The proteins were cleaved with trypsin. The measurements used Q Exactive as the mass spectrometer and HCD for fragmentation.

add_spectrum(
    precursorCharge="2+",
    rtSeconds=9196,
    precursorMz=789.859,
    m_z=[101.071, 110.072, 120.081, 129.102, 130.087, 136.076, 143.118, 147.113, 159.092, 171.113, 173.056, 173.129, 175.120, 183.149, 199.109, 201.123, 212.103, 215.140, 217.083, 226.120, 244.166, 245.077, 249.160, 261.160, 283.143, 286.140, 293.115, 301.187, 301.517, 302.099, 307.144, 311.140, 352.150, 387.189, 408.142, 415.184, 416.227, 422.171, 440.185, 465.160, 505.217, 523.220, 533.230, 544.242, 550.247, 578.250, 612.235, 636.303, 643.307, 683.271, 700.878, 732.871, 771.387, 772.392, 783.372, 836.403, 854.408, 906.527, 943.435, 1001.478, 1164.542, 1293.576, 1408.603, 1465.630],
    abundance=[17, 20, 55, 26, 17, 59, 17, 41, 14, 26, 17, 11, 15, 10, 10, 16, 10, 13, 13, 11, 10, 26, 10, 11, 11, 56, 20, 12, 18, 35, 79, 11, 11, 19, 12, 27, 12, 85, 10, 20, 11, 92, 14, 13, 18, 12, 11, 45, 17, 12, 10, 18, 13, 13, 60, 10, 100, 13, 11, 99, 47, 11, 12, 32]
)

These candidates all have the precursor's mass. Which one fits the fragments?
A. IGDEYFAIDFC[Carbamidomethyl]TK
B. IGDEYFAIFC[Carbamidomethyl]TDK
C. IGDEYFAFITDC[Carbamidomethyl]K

(C)
In terms of matched b and y ions, the counts are 12 for A, 13 for B and 16 for C.

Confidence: 99%
Fragment assignments:
y1+	147.11
y2+	307.14
y3+	422.17
y4+	523.22
y5+	636.30
y6+	783.37
y7+	854.41
y8+	1001.48
y9+	1164.54
y10+	1293.58
y11+	1408.60
y12+	1465.63
b2+	171.11
b3+	286.14
b4+	415.18
b5+	578.25
y1-H2O+	129.10
y1-NH3+	130.09
y7-H2O+	836.40
a2+	143.12
a4+	387.19
int. GD	173.06
int. IT	215.14
int. TD	217.08
int. DE	245.08
int. FI	261.16
int. YF-CO	283.14
int. EY	293.12
int. GDE	302.10
int. YF	311.14
int. DEY	408.14
int. EYF	440.19
int. GDEY	465.16
imm(F)	120.08
imm(Y)	136.08